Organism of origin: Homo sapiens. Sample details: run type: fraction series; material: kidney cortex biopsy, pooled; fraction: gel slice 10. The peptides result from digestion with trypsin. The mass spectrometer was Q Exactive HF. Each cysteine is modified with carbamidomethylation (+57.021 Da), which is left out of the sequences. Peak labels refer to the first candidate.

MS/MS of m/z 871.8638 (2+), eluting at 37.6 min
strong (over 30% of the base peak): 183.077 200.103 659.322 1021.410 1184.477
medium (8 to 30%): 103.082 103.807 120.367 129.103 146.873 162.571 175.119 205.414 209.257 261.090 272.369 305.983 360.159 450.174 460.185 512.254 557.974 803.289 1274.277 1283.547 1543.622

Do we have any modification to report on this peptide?
The answer is no.

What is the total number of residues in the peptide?
14 residues.

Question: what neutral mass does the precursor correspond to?
Neutral mass: 1741.713 Da; formula: (m/z − 1.00728) × 2.

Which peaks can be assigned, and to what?
- y1, 175.119
- b2-17, 183.077
- b2, 200.103
- int ME, 261.090
- int MEV, 360.159
- b4, 460.185
- y4, 512.254
- y5, 659.322
- y8, 1021.410
- y9, 1184.477
- y10, 1283.547
- y12, 1543.622

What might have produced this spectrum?
AQMEVYCSDFHAER (prob. 99%)

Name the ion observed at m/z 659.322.
Ion y5 is the peak at m/z 659.322: the last 5 residues (FHAER), charge 1+.